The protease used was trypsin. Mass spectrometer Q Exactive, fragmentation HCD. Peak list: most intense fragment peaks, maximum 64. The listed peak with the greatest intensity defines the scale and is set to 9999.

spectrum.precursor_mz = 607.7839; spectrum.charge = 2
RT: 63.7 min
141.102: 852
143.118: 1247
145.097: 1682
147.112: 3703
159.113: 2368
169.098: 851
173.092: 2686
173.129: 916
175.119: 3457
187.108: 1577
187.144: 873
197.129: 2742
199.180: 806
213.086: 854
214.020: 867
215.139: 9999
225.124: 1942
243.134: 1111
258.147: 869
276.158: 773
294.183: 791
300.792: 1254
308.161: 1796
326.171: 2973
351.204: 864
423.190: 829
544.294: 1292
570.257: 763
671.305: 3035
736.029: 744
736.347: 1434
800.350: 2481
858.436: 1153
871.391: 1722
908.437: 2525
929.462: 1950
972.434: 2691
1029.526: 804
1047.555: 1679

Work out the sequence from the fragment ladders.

The uncharged mass of the precursor at m/z 607.7839 (2+) is 1213.553 Da.

The y series goes from the C-terminus, and its starting value is water plus a proton (19.018):
y1 147.112: +128.094 = K
y2 276.158: +129.046 = E
y3 423.190: +147.032 = M(+15.99)
y4 570.257: +147.067 = F
y5 671.305: +101.048 = T
y6 800.350: +129.045 = E
y7 871.391: +71.041 = A
y8 972.434: +101.043 = T
The last y ion falls 242.13 short of MH+, which corresponds to a mass that would fit E + L/I, or K + N

These singly charged ions give only part of the sequence: <gap 242.13>TAETFM[Oxidation]EK.

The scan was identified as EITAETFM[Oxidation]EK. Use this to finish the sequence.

242.13 = EI (calculated 242.127)
Its calculated mass is 1213.554 Da, and the precursor gives 1213.553.

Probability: 0.99
Peak identities:
145.10: internal TA-CO
147.11: y1
173.09: internal TA
215.14: a2
225.12: b2-H2O
243.13: b2
258.15: y2-H2O
276.16: y2
326.17: b3-H2O
423.19: y3
570.26: y4
671.31: y5
736.35: y6-CH4SO
800.35: y6
871.39: y7
908.44: y8-CH4SO
972.43: y8